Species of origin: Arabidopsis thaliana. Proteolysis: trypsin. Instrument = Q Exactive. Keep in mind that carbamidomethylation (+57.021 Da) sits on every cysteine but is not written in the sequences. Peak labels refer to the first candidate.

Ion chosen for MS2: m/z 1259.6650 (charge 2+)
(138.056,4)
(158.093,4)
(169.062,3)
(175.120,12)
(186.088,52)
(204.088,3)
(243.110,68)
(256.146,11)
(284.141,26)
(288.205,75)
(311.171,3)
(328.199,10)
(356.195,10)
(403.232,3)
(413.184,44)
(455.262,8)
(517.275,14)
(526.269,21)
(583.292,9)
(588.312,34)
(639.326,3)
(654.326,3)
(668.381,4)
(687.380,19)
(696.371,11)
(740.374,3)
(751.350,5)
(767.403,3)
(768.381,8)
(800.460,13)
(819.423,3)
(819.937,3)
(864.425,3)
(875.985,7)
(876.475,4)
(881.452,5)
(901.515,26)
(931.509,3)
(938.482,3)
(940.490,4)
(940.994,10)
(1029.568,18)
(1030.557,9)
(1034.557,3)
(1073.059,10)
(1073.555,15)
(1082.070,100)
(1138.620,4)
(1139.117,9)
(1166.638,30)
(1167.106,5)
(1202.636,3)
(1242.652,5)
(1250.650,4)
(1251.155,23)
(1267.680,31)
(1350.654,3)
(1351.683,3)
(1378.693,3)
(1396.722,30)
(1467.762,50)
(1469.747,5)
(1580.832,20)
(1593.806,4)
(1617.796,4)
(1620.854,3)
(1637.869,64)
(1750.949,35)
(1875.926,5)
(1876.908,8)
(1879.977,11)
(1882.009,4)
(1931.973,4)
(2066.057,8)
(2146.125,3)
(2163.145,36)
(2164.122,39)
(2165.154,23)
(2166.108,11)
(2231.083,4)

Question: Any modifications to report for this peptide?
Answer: The answer is no.

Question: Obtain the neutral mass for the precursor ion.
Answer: In daltons, 2517.315, from (m/z − 1.00728) × 2.

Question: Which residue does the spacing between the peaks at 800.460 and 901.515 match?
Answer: The step is 101.055; threonine (T) has residue mass 101.048 and matches it.

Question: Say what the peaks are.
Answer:
- y(1) +R, 175.120
- y(2) +L, 288.205
- y(3) +D, 403.232
- y(4) +N, 517.275
- y(5) +A, 588.312
- y(6) +V, 687.380
- y(7) +L, 800.460
- y(8) +T, 901.515
- y(9) +Q, 1029.568
- y(10) +H, 1166.638
- y(11) +T, 1267.680
- y(12) +E, 1396.722
- y(13) +A, 1467.762
- y(14) +L, 1580.832
- y(15) +G, 1637.869
- y(15)^2, 819.423
- y(16) +L, 1750.949
- y(16)^2, 875.985
- y(17) +E, 1879.977
- y(17)^2, 940.490
- y(18) +W, 2066.057
- y(19) +P, 2163.145
- y(19)^2, 1082.070
- y(20)^2 +L, 1138.620
- y(21)^2 +G, 1167.106
- y(22)^2 +A, 1202.636
- b(2) +NA, 186.088
- b(3) +G, 243.110
- b(4) +L, 356.195
- b(6) +PW, 639.326
- b(7) +E, 768.381
- b(8) +L, 881.452
- b(9) +G, 938.482
- b(15), 1617.796
- b(21), 2231.083
- y(12)-H2O, 1378.693
- y(15)-NH3, 1620.854
- y(17)-H2O^2, 931.509
- y(19)-NH3, 2146.125
- y(19)-H2O^2, 1073.059
- y(19)-NH3^2, 1073.555
- b(2)-NH3, 169.062
- b(7)-NH3, 751.350
- b(8)-NH3, 864.425
- a(2), 158.093
- a(4), 328.199
- a(7), 740.374
- parent-H2O^2, 1250.650
- parent-NH3^2, 1251.155
- PW-CO internal, 256.146
- PW internal, 284.141
- PWE internal, 413.184
- LPWE internal, 526.269
- PWELG internal, 583.292
- PWELGL internal, 696.371
- y(20)^2 13C, 1139.117

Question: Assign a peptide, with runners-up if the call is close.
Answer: NAGLPWELGLAETHQTLVANDLR [secure, 99%]

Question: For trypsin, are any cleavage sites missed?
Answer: No missed cleavages.

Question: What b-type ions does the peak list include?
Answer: b2, b3, b4, b6, b7, b8, b9, b15 and b21.

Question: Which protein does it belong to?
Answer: Glutamate synthase 1 [NADH], chloroplastic (GLT1, Q9LV03), residues 1202 to 1224 (shared; other genes: 3).

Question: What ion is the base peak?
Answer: The annotation at m/z 1082.070 is y(19)^2, which stands for the last 19 residues (PWELGLAETHQTLVANDLR), charge 2+.